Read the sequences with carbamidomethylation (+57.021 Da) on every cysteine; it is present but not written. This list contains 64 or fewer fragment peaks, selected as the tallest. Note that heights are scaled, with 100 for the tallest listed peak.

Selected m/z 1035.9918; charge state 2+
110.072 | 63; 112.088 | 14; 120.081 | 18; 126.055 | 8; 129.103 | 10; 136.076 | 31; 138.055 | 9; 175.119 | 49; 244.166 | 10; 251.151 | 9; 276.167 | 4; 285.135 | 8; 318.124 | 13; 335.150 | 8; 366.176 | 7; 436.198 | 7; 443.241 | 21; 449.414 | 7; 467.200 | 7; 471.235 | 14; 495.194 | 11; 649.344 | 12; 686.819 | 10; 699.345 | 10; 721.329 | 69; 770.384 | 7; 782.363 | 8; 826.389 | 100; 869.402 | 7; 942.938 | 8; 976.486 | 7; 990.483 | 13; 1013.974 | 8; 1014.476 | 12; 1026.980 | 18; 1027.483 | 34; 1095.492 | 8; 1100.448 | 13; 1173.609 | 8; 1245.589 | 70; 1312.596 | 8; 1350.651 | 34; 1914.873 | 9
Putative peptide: VSFHLDALAPGDGGLYTCR with a sodium ion in place of a proton (+21.982 Da); the site is not settled - 0.90
Taxon: Equus caballus; Observed mass: 2069.969 Da
Labelled peaks:
y7: 826.389
b12: 1245.589
b6: 721.329
immonium H: 110.072
y1: 175.119
precursor-NH3^2: 1027.483
y13: 1350.651
immonium Y: 136.076
a4: 443.241
precursor-H2O^2: 1026.980
immonium F: 120.081
b4: 471.235
immonium R-NH3: 112.088
y2-NH3: 318.124
int(HL): 251.151
y10: 1095.492
int(FH): 285.135
y2: 335.150
y17^2: 942.938
y16^2: 869.402
y3: 436.198
b9: 976.486

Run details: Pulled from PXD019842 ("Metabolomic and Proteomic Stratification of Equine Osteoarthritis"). In terms of species, the sample is from Equus caballus. Experimental condition: material: synovial fluid; extract: native (no depletion). Digested with trypsin. Which instrument? Q Exactive.